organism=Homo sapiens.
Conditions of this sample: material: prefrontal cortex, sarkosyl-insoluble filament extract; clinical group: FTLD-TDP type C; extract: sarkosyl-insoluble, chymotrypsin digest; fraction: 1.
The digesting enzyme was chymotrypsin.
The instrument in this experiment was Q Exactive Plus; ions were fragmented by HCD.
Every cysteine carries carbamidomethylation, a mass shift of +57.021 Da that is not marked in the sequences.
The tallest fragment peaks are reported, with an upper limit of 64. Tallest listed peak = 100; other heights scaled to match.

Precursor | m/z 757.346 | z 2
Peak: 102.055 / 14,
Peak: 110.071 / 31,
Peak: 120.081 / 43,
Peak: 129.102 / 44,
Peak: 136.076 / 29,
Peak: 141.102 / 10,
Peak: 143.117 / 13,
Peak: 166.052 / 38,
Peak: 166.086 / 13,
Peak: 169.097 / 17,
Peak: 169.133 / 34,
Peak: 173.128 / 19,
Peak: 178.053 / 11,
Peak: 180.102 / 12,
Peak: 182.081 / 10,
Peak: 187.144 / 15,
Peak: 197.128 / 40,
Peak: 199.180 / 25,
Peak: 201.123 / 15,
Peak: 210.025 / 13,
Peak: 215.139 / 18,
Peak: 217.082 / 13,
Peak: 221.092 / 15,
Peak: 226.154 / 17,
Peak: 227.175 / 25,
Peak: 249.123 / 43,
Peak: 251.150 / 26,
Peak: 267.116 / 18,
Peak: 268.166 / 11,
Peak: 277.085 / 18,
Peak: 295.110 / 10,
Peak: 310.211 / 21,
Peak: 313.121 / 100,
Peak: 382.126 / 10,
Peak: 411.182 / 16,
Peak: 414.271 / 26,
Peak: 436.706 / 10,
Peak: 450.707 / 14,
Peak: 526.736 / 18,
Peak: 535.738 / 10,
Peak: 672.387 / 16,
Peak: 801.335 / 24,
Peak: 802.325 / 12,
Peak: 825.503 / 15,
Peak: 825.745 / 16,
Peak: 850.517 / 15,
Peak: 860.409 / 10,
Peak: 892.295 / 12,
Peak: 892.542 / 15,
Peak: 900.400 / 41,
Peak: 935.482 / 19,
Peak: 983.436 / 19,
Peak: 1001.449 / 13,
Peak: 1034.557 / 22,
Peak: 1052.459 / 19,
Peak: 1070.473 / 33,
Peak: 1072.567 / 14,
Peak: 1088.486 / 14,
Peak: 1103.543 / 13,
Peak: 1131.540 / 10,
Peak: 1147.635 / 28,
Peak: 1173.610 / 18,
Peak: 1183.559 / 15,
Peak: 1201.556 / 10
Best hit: IHCFENVTSIM[Oxidation]F - 0.99
Chemical formula: C67H100N16O20S2
Bond coverage: 8 of 11
Neutral mass: 1512.677 Da
Interpreted peaks:
Imm-E 102.06
Imm-H 110.07
Imm-F 120.08
y1 166.09
y2-CH4SO 249.12
b2 251.15
y2-H2O 295.11
y2 313.12
b3 411.18
b7++ 450.71
b9-H2O++ 535.74
b6 801.34
b7 900.40
b8-H2O 983.44
b8 1001.45
b9-H2O 1070.47
b9 1088.49
b10-H2O 1183.56
b10 1201.56